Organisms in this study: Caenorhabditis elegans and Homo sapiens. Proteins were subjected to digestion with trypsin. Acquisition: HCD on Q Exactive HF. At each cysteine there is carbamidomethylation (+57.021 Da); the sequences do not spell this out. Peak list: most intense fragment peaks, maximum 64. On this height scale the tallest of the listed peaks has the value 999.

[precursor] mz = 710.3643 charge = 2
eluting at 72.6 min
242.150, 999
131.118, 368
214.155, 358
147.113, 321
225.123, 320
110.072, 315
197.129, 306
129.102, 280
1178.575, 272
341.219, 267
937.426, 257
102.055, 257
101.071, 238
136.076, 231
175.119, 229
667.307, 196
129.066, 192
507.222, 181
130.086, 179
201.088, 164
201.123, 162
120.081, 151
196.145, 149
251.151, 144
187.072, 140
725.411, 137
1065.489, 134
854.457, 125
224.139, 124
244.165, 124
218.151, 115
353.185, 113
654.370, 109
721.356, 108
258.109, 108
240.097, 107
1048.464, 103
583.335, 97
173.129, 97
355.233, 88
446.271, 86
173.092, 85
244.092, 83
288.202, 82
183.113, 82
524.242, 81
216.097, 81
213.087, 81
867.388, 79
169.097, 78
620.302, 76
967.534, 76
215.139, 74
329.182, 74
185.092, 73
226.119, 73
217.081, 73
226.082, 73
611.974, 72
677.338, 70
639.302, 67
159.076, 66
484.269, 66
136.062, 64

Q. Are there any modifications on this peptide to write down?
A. Modifications to report: none.

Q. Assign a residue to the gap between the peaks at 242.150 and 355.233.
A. Taking the difference yields 113.083, in agreement with leucine or isoleucine (L/I), residue mass 113.084.

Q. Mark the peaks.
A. {"y1": 147.113, "y2": 218.151, "y4": 507.222, "y5": 620.302, "y6": 721.356, "y8": 937.426, "y9": 1065.489, "y10": 1178.575, "b2": 242.150, "b3": 355.233, "y1-H2O": 129.102, "y1-NH3": 130.086, "y2-NH3": 201.123, "y3-H2O": 329.182, "y9-NH3": 1048.464, "y9-H2O++": 524.242, "b2-H2O": 224.139, "b2-NH3": 225.123, "a2": 214.155, "Q immonium": 101.071, "E immonium": 102.055}

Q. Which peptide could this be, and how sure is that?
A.
1) IQIQSETLCEAK (0.99)